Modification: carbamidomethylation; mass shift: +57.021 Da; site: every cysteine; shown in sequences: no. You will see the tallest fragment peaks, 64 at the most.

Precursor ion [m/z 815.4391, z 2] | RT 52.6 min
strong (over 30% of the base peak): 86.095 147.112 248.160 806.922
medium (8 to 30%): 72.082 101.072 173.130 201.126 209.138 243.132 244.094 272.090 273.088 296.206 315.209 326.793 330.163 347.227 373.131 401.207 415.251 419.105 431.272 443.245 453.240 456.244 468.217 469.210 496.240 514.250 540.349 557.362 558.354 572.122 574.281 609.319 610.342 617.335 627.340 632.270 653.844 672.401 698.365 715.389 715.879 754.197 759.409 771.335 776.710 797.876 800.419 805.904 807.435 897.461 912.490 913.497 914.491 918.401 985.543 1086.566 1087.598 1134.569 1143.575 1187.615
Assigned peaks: y1 = 147.112 | y2 = 248.160 | y3 = 347.227 | y5 = 557.362 | y6 = 672.401 | y8 = 914.491 | y9 = 985.543 | y10 = 1086.566 | y11 = 1187.615 | y13(2+) = 715.389 | b2 = 201.126 | b4 = 443.245 | y5-17 = 540.349 | y8-17 = 897.461 | b6-18 = 627.340 | b7-18 = 698.365 | a2 = 173.130 | a4 = 415.251 | prec-17(2+) = 806.922 | internal-IE = 243.132 | internal-QD = 244.094 | internal-SIE = 330.163 | V immonium = 72.082 | L/I immonium = 86.095
Rank 1: LSIETTANQDPLVTK [99%]
PTMs: none; Molecular formula: C70H120N18O26; Explained intensity: 51%; Order not shown by the fragments: L1-S2, I3-E4, N8-Q9, P11-L12

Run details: Sample from Morus alba. Experimental condition: material: suspension culture cells; extract: total protein, phenol extraction, tryptic digest; time: 48 h. The protease here was trypsin. Spectra from 6550 iFunnel Q-TOF LC/MS, fragmentation method CID.